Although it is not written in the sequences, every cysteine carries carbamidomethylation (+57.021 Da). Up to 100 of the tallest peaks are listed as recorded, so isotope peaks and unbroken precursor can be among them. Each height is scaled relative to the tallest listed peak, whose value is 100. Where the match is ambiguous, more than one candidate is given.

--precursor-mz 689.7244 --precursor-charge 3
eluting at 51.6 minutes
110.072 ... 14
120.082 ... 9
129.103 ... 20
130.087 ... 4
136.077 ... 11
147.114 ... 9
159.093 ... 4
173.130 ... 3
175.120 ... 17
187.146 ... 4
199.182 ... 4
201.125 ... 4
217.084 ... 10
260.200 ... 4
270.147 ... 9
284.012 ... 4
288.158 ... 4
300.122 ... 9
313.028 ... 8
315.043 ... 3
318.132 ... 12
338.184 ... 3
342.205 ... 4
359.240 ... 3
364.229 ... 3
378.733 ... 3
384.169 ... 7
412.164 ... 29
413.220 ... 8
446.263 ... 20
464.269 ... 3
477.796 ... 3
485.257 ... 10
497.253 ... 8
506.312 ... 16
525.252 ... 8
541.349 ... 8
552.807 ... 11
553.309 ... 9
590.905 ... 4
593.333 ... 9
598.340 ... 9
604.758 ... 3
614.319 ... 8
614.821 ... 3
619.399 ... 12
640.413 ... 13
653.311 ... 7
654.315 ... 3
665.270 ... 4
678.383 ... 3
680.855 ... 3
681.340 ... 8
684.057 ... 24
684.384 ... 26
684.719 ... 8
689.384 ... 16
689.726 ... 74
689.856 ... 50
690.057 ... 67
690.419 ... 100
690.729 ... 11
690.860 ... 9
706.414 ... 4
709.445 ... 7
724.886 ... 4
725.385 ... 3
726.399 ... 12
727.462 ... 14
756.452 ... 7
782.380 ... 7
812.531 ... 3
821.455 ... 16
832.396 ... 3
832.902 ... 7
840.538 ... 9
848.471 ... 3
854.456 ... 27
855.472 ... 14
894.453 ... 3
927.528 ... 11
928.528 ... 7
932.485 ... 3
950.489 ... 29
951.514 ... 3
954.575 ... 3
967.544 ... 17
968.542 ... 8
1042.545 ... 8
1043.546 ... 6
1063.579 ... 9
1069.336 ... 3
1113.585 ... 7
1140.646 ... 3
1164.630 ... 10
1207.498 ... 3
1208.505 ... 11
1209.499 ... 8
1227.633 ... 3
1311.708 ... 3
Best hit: RLASLVSINADNGHLFALR
P(correct): 99%
PTMs: none
Monoisotopic mass: 2066.1385 Da
Precursor mass error: +6.2 ppm
Explained intensity: 36%
Cleavages seen: 12 of 18
Protein: Protocadherin beta-5 (PCDHB5, Q9Y5E4)
Location: 498-516
Protein's organism: Homo sapiens
Stretches of unproven order: R1-L5, N12-G13, A17-L18
Assignments: {"110.072": "imm(H)", "120.082": "imm(F)", "175.120": "y1", "359.240": "y3", "364.229": "b7++", "378.733": "y6++", "464.269": "y8++", "477.796": "b9++", "506.312": "y4", "541.349": "b5", "614.319": "y11++", "614.821": "y11++ isotope", "619.399": "y5", "640.413": "b6", "684.057": "p-NH3+++", "689.726": "p+++", "690.057": "p+++ isotope", "709.445": "b7-H2O", "724.886": "b14++", "725.385": "b14++ isotope", "727.462": "b7", "756.452": "y6", "840.538": "b8", "855.472": "y16-NH3++", "927.528": "y8", "928.528": "y8 isotope", "954.575": "b9", "1042.545": "y9", "1043.546": "y9 isotope", "1113.585": "y10", "1140.646": "b11", "1227.633": "y11", "1311.708": "b13"}

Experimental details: Sample from Homo sapiens. Ion dissociation was performed by HCD.